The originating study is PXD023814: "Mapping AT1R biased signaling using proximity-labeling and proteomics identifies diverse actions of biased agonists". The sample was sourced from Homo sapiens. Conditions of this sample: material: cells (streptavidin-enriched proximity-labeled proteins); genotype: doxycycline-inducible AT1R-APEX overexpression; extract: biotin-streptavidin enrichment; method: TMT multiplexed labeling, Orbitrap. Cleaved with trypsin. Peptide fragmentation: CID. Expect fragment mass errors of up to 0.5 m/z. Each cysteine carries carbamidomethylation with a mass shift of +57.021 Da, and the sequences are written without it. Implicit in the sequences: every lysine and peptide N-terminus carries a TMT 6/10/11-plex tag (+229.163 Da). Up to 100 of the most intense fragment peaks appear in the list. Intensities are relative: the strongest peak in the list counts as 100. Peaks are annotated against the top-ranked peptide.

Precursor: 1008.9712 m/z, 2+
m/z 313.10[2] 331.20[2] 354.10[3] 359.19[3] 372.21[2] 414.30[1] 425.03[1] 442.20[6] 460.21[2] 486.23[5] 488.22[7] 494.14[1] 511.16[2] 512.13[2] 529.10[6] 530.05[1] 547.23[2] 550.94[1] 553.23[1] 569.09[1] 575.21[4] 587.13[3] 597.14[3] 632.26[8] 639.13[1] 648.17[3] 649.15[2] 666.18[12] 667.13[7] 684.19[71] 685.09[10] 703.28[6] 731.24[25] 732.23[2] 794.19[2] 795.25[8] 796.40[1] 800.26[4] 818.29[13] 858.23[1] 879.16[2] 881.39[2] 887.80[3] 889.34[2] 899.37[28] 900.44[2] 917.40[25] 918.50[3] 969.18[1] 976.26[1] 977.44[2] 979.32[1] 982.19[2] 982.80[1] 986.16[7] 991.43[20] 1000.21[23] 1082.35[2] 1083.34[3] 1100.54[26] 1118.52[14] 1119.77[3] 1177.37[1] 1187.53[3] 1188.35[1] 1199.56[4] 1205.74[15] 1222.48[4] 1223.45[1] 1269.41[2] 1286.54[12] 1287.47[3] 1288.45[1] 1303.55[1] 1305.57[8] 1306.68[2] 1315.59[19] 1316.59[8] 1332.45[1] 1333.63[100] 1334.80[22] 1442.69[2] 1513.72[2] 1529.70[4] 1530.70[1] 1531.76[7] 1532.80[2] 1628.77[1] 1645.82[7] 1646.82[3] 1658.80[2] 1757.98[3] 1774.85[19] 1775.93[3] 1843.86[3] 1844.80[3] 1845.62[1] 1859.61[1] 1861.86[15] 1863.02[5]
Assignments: 1333.63 b11, 684.19 y6, 899.37 y8, 1100.54 y10 or b9-H2O, 917.40 b7, 731.24 b5, 1000.21 parent-H2O++, 1334.80 b11 isotope, 1315.59 b11-H2O, 1774.85 b15, 1861.86 b16, 1205.74 b10, 1118.52 b9, 818.29 b6, 1286.54 y12, 666.18 y6-H2O, 685.09 y6 isotope, 795.25 y7-NH3, 1305.57 a11, 632.26 b4, 1531.76 b13, 1645.82 b14, 488.22 b2, 667.13 y6-H2O isotope, 703.28 a5, 486.23 y4, 1863.02 b16 isotope, 1529.70 y15, 1199.56 y11, 575.21 b3, 800.26 b6-H2O, 1843.86 b16-H2O, 1083.34 y10-NH3, 1775.93 b15 isotope, 1646.82 b14 isotope, 1287.47 y12 isotope, 354.10 y3-H2O, 359.19 b1, 918.50 b7 isotope, 1187.53 b10-H2O, 587.13 y5, 372.21 y3, 547.23 a3, 1082.35 y10-H2O, 1442.69 y14, 732.23 b5 isotope, 1513.72 b13-H2O, 1532.80 b13 isotope, 1530.70 y15 isotope, 1188.35 b10-H2O isotope, 796.40 y7-NH3 isotope
Likeliest peptide: EESGVSVSNSQPTNESH (very high)
Monoisotopic mass: 2015.9235 Da
Error: +2.2 ppm
Matched intensity: 82%
Measured neutral mass: 2015.928 Da
Residues whose order the peaks leave open: S8-N9